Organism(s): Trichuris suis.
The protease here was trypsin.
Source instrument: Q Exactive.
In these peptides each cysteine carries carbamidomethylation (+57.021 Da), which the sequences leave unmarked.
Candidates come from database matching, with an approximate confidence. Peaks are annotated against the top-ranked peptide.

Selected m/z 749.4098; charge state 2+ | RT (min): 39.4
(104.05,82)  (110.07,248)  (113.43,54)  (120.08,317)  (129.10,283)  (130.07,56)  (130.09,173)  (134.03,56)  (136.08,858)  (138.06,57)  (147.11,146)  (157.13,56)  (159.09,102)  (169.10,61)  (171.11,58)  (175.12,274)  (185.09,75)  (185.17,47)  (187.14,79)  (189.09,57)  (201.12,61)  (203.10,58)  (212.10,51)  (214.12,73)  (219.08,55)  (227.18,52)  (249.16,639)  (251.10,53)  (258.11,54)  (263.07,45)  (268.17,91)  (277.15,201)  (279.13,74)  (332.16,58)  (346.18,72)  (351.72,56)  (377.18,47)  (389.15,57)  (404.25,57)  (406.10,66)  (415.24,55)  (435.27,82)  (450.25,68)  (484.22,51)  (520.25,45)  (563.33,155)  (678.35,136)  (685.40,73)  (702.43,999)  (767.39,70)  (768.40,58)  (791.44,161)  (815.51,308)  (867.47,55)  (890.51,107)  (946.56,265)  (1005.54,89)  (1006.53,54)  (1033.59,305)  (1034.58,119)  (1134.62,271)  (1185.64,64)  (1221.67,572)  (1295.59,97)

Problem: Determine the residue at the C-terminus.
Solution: Arginine [R].

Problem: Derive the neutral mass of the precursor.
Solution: 1496.805 Da [(m/z − 1.00728) × 2].

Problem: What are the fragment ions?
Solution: y1 +R (175.12) | y3 +FL (435.27) | y6 +PAV (702.43) | y6²⁺ (351.72) | y7 +L (815.51) | y8 +M (946.56) | y9 +S (1033.59) | y11 +ST (1221.67) | b2 +LY (277.15) | y6-NH3 (685.40) | b3-H2O (346.18) | a2 (249.16) | internal-PA (169.10) | internal-AV (171.11) | internal-ST (189.09) | internal-SM (219.08) | internal-YS (251.10) | internal-PAV (268.17) | internal-SML (332.16) | imm. M (104.05) | imm. F (120.08) | imm. Y (136.08)

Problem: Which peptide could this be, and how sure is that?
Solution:
1. LYSTSMLPAVFLR (0.99)

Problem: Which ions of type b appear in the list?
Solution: b2.